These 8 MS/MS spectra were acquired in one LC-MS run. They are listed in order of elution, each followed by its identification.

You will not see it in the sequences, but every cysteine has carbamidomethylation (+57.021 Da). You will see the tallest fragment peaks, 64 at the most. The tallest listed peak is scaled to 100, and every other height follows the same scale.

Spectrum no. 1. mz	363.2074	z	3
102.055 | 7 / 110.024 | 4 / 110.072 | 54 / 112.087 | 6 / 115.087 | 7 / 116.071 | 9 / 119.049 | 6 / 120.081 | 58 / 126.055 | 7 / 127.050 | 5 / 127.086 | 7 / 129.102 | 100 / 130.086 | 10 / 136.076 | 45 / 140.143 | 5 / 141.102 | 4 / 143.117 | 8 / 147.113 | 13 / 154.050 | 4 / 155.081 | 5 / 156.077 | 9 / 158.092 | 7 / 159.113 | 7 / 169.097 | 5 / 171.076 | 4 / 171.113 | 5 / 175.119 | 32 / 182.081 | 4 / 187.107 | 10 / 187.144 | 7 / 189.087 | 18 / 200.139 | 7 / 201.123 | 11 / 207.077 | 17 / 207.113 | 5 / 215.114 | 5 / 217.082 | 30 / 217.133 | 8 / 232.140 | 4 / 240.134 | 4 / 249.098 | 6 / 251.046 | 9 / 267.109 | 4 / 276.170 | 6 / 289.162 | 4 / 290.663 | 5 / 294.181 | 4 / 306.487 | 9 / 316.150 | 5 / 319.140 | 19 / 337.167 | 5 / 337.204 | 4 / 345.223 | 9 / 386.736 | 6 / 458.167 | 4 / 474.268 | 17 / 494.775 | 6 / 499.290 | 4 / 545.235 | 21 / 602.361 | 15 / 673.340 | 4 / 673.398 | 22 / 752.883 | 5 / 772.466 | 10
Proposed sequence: VSEVAKELGR (prob. 99%)
Theoretical neutral mass: 1086.6033 Da
Explained intensity: 23%
Measured neutral mass: 1086.600 Da
Interpreted peaks:
y1	175.119
y2	232.140
y3	345.223
y4	474.268
y5	602.361
y6	673.398
y6²⁺	337.204
y7	772.466
y7²⁺	386.736
y9²⁺	494.775
b2	187.107
b3	316.150
y1-NH3	158.092
y2-NH3	215.114
b2-H2O	169.097
a2	159.113
E immonium	102.055
R-NH3 immonium	112.087

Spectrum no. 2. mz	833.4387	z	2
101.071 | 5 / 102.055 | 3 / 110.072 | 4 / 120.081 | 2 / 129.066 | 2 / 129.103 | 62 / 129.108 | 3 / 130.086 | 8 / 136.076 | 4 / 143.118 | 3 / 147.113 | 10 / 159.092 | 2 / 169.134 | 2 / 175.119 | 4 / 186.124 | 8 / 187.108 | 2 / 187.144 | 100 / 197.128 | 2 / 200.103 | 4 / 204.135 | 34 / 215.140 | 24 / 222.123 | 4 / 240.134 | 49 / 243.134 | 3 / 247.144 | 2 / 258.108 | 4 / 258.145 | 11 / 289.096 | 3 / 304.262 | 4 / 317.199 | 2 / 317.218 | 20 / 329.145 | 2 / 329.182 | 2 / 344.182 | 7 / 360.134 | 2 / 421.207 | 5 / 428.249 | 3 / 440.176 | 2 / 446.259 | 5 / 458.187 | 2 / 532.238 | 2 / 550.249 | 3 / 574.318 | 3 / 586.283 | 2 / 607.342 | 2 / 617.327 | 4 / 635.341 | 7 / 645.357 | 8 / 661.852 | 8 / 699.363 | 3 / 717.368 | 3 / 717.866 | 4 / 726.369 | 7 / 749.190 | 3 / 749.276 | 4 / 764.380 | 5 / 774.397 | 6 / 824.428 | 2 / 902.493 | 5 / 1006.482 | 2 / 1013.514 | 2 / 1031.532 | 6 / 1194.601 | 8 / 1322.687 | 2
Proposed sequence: TIEKYEKEAQELGK (prob. 99%)
Theoretical neutral mass: 1664.8621 Da
Explained intensity: 89%
Measured neutral mass: 1664.863 Da
Interpreted peaks:
y1	147.113
y2	204.135
y3	317.218
y4	446.259
y5	574.318
y6	645.357
y7	774.397
y8	902.493
y9	1031.532
y10	1194.601
y11	1322.687
y11²⁺	661.852
y12²⁺	726.369
b2	215.140
b3	344.182
b5	635.341
b6	764.380
y1-H2O	129.103
y1-NH3	130.086
y2-H2O	186.124
y2-NH3	187.108
y4-H2O	428.249
y9-H2O	1013.514
y12-H2O²⁺	717.368
y12-NH3²⁺	717.866
b2-H2O	197.128
b5-H2O	617.327
a2	187.144
a5	607.342
p-H2O²⁺	824.428
internal AQ	200.103
internal EK-H2O	240.134
internal IE	243.134
internal QE	258.108
internal EK	258.145
internal EAQ	329.145
internal KEA	329.182
internal EKY	421.207
internal EAQE	458.187
internal EKYE	550.249
Q immonium	101.071
E immonium	102.055
Y immonium	136.076

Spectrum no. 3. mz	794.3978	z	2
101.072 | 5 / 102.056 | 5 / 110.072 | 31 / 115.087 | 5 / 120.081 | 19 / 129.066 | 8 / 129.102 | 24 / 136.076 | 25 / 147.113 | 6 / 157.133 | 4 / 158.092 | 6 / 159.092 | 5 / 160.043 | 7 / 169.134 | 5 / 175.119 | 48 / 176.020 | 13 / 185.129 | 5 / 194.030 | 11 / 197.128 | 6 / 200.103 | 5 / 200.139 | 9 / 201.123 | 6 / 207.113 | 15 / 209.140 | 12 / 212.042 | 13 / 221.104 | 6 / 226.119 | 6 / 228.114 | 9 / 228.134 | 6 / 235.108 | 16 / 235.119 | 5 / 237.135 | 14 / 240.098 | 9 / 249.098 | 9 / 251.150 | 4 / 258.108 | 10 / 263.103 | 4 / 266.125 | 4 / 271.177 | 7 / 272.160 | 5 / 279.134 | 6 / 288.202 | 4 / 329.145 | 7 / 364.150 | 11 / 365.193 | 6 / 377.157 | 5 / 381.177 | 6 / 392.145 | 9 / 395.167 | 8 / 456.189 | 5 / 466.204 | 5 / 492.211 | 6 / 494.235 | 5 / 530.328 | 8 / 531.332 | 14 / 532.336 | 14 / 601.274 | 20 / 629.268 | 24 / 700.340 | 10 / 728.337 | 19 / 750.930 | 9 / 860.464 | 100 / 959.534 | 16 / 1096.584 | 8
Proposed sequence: YAEQHVPGSPFTVR (prob. 90%)
Theoretical neutral mass: 1586.7841 Da
Explained intensity: 66%
Measured neutral mass: 1586.781 Da
Interpreted peaks:
y1	175.119
y8	860.464
y9	959.534
y10	1096.584
b2	235.108
b3	364.150
b4	492.211
b5	629.268
b6	728.337
y1-NH3	158.092
a2	207.113
a5	601.274
a6	700.340
internal VP-CO	169.134
internal VP	197.128
internal TV	201.123
internal HV-CO	209.140
internal HV	237.135
internal EQ-H2O	240.098
internal EQ	258.108
internal QH	266.125
internal AEQ	329.145
internal QHV	365.193
internal EQH-H2O	377.157
internal EQH	395.167
internal AEQH	466.204
internal EQHV	494.235
Q immonium	101.072
E immonium	102.056
H immonium	110.072
F immonium	120.081
Y immonium	136.076

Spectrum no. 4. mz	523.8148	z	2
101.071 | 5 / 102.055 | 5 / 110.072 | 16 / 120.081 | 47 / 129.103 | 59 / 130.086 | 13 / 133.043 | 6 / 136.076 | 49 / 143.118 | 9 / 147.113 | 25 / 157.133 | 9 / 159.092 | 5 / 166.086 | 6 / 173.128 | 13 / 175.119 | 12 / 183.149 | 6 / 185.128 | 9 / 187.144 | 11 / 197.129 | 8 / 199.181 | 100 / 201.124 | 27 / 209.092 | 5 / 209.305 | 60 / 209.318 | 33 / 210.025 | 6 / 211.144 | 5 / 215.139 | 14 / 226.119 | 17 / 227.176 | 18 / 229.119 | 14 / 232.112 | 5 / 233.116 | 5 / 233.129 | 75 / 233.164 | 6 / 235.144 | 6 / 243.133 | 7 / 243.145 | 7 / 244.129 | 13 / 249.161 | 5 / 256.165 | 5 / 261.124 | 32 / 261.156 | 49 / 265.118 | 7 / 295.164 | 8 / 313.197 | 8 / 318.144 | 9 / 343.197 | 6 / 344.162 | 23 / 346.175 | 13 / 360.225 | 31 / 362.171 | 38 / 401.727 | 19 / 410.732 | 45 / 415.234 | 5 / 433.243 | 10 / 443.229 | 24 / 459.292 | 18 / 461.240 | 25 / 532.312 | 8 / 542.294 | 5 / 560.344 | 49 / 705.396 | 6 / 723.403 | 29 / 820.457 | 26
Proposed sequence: LLPYTVVNK (prob. 99%)
Theoretical neutral mass: 1045.6172 Da
Explained intensity: 52%
Measured neutral mass: 1045.615 Da
Interpreted peaks:
y1	147.113
y2	261.156
y3	360.225
y4	459.292
y5	560.344
y6	723.403
y7	820.457
y7²⁺	410.732
b2	227.176
y1-H2O	129.103
y1-NH3	130.086
y2-H2O	243.145
y2-NH3	244.129
y3-NH3	343.197
y6-H2O	705.396
y7-H2O²⁺	401.727
a2	199.181
internal PYT-H2O	344.162
internal PYT	362.171
internal PYTV	461.240
Y immonium	136.076

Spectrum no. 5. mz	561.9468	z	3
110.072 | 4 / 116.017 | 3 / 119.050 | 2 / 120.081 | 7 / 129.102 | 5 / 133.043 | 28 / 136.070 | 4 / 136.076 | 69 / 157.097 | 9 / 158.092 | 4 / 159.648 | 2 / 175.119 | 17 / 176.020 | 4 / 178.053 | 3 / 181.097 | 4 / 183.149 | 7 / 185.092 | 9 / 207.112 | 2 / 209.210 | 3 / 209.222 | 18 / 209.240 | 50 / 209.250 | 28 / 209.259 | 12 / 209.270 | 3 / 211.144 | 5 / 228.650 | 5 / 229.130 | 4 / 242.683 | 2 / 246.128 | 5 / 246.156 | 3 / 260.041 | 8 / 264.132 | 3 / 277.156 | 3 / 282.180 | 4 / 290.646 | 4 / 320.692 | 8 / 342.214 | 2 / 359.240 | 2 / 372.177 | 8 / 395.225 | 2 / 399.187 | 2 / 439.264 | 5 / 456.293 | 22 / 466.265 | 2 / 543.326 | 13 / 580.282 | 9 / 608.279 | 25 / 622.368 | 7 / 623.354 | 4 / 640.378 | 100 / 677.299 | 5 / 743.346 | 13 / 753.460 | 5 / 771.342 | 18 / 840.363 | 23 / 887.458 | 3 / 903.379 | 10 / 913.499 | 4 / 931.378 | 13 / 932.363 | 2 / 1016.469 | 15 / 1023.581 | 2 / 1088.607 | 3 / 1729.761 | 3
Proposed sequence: SRGSGYYCLPSPLAR (prob. 99%)
Theoretical neutral mass: 1682.8199 Da
Explained intensity: 63%
Measured neutral mass: 1682.819 Da
Interpreted peaks:
y1	175.119
y2	246.156
y3	359.240
y4	456.293
y4²⁺	228.650
y5	543.326
y6	640.378
y6²⁺	320.692
y7	753.460
y8	913.499
b6	608.279
b7	771.342
b8	931.378
y1-NH3	158.092
y2-NH3	229.130
y3-NH3	342.214
y4-NH3	439.264
y6-H2O	622.368
y6-NH3	623.354
a6	580.282
a7	743.346
a8	903.379
internal PS-CO	157.097
internal LP-CO	183.149
internal PS	185.092
internal LP	211.144
internal PLA	282.180
internal PSPLA	466.265
C(cam) immonium	133.043
Y immonium	136.076

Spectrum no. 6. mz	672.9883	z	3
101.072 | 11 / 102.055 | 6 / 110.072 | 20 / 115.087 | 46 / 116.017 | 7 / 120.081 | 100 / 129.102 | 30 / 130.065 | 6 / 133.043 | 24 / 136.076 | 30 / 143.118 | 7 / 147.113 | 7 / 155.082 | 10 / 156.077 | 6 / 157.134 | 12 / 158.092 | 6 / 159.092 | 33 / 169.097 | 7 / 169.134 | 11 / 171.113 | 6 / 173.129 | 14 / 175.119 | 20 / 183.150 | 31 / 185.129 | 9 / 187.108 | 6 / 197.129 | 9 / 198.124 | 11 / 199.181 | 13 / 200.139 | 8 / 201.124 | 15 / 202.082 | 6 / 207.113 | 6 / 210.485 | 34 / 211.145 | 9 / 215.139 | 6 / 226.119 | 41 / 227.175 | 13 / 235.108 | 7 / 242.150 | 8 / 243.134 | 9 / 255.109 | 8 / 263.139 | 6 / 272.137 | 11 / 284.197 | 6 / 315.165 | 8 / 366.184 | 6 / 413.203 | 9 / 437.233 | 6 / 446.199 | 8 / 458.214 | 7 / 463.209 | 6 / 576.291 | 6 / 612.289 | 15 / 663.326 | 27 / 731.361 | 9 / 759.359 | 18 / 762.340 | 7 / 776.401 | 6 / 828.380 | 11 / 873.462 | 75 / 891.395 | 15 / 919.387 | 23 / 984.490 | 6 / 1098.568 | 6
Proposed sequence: DRWPGFCPQPISIQCR (prob. 99%)
Theoretical neutral mass: 2015.9458 Da
Explained intensity: 45%
Measured neutral mass: 2015.943 Da
Interpreted peaks:
y1	175.119
y3	463.209
y4	576.291
y5	663.326
y6	776.401
y7	873.462
y7²⁺	437.233
y9	1098.568
b2	272.137
b3	458.214
b5	612.289
b6	759.359
b7	919.387
y1-NH3	158.092
y8-NH3	984.490
b2-NH3	255.109
a6	731.361
a7	891.395
Q immonium	101.072
F immonium	120.081
C(cam) immonium	133.043
W immonium	159.092

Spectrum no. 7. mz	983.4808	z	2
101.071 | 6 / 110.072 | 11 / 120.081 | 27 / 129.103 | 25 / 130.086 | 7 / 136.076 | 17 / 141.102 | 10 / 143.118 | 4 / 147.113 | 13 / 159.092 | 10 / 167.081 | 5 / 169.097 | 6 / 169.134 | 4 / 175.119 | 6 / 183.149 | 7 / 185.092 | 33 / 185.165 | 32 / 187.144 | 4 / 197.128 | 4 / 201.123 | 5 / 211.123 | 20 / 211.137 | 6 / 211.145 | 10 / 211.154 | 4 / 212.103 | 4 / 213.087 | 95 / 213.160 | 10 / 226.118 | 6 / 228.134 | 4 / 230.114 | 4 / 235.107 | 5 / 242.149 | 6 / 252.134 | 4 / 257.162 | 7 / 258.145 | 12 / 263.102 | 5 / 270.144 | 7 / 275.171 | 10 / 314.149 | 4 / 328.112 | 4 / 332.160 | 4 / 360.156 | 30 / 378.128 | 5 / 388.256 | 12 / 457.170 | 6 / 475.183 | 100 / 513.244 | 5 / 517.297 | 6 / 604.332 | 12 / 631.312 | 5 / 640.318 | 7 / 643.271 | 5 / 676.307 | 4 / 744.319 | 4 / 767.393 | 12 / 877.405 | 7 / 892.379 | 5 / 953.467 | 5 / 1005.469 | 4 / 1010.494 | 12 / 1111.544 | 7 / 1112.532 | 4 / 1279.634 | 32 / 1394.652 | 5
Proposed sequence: LVPDFDPATGWYSELQK (prob. 99%)
Theoretical neutral mass: 1964.9520 Da
Explained intensity: 61%
Measured neutral mass: 1964.947 Da
Interpreted peaks:
y1	147.113
y2	275.171
y3	388.256
y4	517.297
y5	604.332
y6	767.393
y7	953.467
y8	1010.494
y9	1111.544
y11	1279.634
y11²⁺	640.318
y12	1394.652
y15²⁺	877.405
b2	213.160
y1-H2O	129.103
y1-NH3	130.086
y2-H2O	257.162
y2-NH3	258.145
y11-H2O²⁺	631.312
a2	185.165
internal ATG-H2O	212.103
internal ATG	230.114
internal PAT-H2O	252.134
internal PAT	270.144
internal PDF	360.156
internal DFD	378.128
internal PDFD	475.183
internal PATGW	513.244
internal PDFDPA	643.271
internal PATGWY	676.307
Q immonium	101.071
F immonium	120.081
Y immonium	136.076
W immonium	159.092

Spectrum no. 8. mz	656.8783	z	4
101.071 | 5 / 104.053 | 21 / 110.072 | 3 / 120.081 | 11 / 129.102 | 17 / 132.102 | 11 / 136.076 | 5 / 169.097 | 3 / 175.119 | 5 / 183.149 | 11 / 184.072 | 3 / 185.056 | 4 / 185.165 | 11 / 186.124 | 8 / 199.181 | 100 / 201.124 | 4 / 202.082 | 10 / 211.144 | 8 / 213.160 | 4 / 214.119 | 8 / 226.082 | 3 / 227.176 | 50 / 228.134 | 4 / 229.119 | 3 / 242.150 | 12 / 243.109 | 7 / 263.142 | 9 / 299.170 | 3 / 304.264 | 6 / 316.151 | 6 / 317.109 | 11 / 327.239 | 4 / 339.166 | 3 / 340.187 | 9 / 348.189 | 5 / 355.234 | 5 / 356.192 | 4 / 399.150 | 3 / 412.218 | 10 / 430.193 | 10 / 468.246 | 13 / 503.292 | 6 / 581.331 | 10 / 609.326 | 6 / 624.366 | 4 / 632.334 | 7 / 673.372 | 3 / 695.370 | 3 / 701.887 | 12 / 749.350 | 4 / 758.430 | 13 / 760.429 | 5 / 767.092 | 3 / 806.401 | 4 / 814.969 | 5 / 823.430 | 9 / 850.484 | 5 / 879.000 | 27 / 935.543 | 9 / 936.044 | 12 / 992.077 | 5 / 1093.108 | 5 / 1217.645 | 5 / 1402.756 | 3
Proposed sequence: ILVNSDLIGAIIGKGGETIKEITNR (prob. 99%)
Theoretical neutral mass: 2623.4909 Da
Explained intensity: 64%
Measured neutral mass: 2623.484 Da
Interpreted peaks:
y1	175.119
y4	503.292
y5	632.334
y6	760.429
y11	1217.645
y11²⁺	609.326
y12²⁺	673.372
y13	1402.756
y13²⁺	701.887
y14²⁺	758.430
y15²⁺	814.969
y16²⁺	850.484
y17²⁺	879.000
y18²⁺	935.543
y19²⁺	992.077
y21²⁺	1093.108
y22³⁺	767.092
b2	227.176
a2	199.181
internal NS-H2O	184.072
internal LV-CO	185.165
internal GK	186.124
internal DL-CO	201.124
internal NS	202.082
internal LV	213.160
internal VN	214.119
internal DL	229.119
internal IGA	242.150
internal SDL	316.151
internal NSD	317.109
internal LIGA	355.234
internal NSDL	430.193
y18²⁺ isotope	936.044

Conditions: The sample is from Macrostomum lignano. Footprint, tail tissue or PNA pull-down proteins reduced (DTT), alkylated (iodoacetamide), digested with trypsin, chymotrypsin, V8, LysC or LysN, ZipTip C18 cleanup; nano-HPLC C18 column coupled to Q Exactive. Sample conditions: strain: DV1. The proteins had been digested by trypsin. Fragmentation by HCD; spectra measured on Q Exactive.